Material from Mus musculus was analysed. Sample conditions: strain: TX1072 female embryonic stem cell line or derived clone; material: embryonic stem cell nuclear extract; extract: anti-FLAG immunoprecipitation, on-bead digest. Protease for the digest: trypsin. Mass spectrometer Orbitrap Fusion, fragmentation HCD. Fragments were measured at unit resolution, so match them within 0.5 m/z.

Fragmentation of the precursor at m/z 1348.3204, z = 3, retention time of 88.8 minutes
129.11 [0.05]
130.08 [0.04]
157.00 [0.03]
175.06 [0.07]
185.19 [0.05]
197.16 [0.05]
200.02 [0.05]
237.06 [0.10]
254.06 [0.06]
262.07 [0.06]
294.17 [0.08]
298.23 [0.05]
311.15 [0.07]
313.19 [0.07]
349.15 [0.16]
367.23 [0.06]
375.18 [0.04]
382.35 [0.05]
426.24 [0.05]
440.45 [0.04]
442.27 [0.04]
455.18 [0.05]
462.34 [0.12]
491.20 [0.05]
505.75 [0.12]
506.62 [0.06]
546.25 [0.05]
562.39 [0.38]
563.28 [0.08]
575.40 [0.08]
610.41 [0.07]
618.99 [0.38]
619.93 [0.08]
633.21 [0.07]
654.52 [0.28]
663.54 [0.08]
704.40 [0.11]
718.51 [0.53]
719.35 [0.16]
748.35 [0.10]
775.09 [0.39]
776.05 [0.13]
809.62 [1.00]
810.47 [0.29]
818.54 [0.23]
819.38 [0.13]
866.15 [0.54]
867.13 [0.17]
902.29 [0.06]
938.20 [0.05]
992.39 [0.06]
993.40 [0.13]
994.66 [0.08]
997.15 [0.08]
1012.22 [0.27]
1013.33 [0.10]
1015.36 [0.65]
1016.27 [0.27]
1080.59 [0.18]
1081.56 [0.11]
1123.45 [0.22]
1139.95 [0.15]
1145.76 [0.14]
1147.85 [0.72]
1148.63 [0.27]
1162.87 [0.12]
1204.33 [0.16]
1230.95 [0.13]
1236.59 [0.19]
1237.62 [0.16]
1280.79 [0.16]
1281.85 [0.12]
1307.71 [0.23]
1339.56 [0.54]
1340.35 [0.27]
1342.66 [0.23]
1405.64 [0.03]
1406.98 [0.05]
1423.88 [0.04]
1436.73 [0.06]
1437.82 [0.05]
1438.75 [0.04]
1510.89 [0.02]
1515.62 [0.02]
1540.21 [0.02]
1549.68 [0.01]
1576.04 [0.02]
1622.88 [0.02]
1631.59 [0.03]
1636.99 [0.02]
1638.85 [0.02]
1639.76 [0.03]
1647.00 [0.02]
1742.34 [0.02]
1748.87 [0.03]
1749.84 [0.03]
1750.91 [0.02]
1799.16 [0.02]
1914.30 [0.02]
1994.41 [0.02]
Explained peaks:
y2: 262.07
y3: 349.15
y4: 462.34
y5: 575.40
y6: 704.40
y10: 1080.59
y12: 1280.79
y15: 1638.85
y19++: 1012.22
y22++: 1147.85
y23++: 1204.33
b2: 294.17
b5: 633.21
b6: 748.35
b7++: 440.45
b8++: 505.75
b9: 1123.45
b9++: 562.39
b10: 1236.59
b10++: 618.99
b11: 1307.71
b11++: 654.52
b12++: 718.51
b13++: 775.09
b14++: 818.54
b15: 1748.87
b29++: 1576.04
b8-H2O: 992.39
b14-H2O++: 809.62
b15-H2O++: 866.15
a1: 129.11
y9 or b8-NH3: 993.40
y10 iso1: 1081.56
b10 iso1: 1237.62
y12 iso1: 1281.85
b15 iso1: 1749.84
Proposed peptide: RHSHDDMMLLAQLSLPSSPSSLNEDSLSTTSELLSSR at M+1 - moderate; else RHSHDDMMLLAQ[+0.9840]LSLPSSPSSLNEDSLSTTSELLSSR - very weak; else RHSHDDMMLLAQLSLPSSPSSLN[+0.9840]EDSLSTTSELLSSR - very weak
Observed mass: 4041.939 Da (M+1 peak)